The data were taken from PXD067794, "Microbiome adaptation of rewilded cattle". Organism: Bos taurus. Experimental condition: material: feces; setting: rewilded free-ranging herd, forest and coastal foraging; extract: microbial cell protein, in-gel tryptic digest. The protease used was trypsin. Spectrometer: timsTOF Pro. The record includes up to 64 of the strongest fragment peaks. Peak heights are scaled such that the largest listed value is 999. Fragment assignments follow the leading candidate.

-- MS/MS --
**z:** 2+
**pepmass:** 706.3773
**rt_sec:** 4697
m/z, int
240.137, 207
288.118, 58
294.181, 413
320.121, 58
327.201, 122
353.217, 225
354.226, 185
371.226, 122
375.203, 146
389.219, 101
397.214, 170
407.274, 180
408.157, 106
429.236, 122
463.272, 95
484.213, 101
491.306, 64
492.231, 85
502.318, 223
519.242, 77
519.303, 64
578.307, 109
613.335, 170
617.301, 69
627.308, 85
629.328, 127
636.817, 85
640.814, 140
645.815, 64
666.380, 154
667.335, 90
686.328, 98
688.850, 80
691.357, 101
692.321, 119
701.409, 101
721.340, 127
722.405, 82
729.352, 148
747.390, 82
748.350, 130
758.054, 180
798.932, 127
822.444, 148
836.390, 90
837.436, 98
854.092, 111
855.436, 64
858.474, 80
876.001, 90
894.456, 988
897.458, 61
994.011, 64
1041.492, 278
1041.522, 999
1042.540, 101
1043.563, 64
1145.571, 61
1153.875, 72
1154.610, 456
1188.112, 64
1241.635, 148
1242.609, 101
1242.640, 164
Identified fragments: 294.181 [y_2 +FK], 722.405 [y_6], 837.436 [y_7 +D], 894.456 [y_8 +G], 1041.522 [y_9 +F], 1154.610 [y_10 +L], 1241.635 [y_11 +S], 371.226 [b_3 +[+57.0215]-LSL], 240.137 [b_2-H2O], 353.217 [b_3-H2O], 320.121 [internal FGD], 429.236 [internal SIDI], 1242.640 [y_11 iso1]
Likeliest peptide: [+57.0215]-LSLFGDSIDIFK
Reliability: probable
Modified residues: carbamidomethylation on the N-terminus
Intensity explained: 42%
Protein: Bile salt-activated lipase (CEL, P30122)
Residues: 38-49
Taxon: Bos taurus
Neutral mass: 1410.740 Da